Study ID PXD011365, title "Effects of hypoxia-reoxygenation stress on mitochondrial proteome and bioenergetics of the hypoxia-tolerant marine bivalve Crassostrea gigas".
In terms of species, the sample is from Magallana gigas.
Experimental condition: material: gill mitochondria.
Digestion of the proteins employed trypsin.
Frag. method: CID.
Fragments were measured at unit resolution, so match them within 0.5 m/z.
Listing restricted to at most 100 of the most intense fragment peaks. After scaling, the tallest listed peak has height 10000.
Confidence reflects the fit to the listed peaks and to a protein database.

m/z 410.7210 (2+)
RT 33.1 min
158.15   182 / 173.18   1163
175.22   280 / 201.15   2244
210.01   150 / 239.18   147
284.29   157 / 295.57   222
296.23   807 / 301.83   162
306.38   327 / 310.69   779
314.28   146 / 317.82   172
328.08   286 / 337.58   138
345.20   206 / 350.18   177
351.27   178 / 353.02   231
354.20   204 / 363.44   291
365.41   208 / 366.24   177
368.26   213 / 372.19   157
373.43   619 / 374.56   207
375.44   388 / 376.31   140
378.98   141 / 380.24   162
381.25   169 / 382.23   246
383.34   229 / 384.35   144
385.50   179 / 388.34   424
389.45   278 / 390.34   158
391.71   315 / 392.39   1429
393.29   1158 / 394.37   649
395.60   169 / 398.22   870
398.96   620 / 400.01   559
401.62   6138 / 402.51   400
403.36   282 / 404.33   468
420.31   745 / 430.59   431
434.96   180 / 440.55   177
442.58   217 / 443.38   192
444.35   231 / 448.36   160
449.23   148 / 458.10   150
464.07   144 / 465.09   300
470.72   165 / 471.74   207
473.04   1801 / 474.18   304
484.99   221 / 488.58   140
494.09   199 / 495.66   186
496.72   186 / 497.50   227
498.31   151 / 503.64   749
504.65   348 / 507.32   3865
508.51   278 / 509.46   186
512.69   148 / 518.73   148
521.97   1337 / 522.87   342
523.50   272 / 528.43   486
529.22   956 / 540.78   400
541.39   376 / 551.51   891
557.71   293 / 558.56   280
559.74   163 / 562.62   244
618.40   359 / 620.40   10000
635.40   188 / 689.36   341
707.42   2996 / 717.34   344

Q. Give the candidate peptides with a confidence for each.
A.
  ISLSNMR 0.98

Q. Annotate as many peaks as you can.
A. a2 (173.18) | y1 (175.22) | b2 (201.15) | b3-H2O (296.23) | prec-H2O^2 (401.62) | y3 (420.31) | y4 (507.32) | y4 iso1 (508.51) | y5 (620.40) | y6-H2O (689.36) | y6 (707.42)

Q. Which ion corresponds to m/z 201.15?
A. The peak at m/z 201.15 belongs to b2, i.e. the first 2 residues (IS), charge 1+.

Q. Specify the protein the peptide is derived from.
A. Aminopeptidase N (A0A8W8MFB7), residues 2078 to 2084.

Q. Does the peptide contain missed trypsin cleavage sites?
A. None were missed.

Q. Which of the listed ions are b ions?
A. b2.